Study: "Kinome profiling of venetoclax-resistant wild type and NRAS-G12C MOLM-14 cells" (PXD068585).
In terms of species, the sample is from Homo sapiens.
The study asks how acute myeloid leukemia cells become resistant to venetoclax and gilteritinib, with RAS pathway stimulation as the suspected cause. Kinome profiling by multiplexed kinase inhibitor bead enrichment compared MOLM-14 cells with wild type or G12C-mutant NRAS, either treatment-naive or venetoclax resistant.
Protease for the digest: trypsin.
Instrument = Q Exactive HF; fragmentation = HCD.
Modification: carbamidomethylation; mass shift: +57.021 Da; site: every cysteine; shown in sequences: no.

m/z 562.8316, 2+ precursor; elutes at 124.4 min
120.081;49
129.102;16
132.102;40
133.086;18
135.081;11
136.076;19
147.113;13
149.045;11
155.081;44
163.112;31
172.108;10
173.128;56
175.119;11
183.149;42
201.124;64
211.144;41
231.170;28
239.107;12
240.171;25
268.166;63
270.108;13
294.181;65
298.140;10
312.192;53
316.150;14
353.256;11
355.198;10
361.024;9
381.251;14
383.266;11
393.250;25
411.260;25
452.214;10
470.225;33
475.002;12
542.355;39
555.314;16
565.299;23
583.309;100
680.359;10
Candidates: {"LSDPGIPITVL": "very high"}
Calculated mass: 1123.6489 Da
Precursor mass error: -0.2 ppm
Explained intensity: 61%
Bonds covered: 7 of 10
Taxon: Homo sapiens
Neutral mass: 1123.649 Da
Order taken from the database: L1-S2, P4-G5, I8-T9
Annotated peaks: 583.309 (b6); 294.181 (internal-PIT-H2O); 201.124 (b2); 268.166 (internal-PGI); 173.128 (a2); 312.192 (internal-PIT); 132.102 (y1); 542.355 (y5); 470.225 (b5); 231.170 (y2); 411.260 (internal-PITV); 565.299 (b6-H2O); 555.314 (a6); 381.251 (internal-GIPI); 316.150 (b3); 270.108 (internal-DPG); 298.140 (b3-H2O); 452.214 (b5-H2O); 680.359 (b7)